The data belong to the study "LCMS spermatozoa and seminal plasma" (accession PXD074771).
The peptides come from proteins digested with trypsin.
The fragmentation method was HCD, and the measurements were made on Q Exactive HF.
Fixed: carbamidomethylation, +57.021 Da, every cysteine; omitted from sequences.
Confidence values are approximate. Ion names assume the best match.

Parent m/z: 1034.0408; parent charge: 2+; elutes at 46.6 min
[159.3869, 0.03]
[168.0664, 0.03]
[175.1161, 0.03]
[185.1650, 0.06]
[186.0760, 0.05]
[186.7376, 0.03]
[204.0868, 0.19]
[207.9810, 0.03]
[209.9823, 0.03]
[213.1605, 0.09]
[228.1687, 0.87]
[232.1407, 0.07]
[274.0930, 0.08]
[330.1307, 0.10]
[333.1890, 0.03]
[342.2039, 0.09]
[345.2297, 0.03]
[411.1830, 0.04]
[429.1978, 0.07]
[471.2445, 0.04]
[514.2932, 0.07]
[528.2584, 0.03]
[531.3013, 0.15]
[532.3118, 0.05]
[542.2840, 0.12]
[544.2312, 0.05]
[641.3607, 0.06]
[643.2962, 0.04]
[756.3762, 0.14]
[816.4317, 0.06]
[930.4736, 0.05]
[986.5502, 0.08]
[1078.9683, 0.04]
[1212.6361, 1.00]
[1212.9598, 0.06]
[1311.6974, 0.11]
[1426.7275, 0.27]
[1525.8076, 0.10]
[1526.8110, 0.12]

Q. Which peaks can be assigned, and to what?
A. 175.1161 (y1), 185.1650 (a2), 213.1605 (b2), 232.1407 (y2), 330.1307 (internal EEA), 342.2039 (b3), 345.2297 (y3), 429.1978 (internal VEEA), 471.2445 (b4), 531.3013 (y4), 542.2840 (b5), 641.3607 (b6), 756.3762 (b7), 816.4317 (y7), 986.5502 (y9), 1212.6361 (y11), 1311.6974 (y12), 1426.7275 (y13), 1525.8076 (y14), 1526.8110 (y14 isotope)

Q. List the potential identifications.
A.
1. LVEEAVDVPEGLAVDWIGR: 99%

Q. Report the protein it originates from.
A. Pro-epidermal growth factor (EGF, F7B762), residues 549 to 567.

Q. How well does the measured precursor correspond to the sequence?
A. Calculation gives m/z 1034.0415, hence an error of -0.7 ppm.

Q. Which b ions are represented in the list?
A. b2, b3, b4, b5, b6 and b7.

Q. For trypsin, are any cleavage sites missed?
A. None.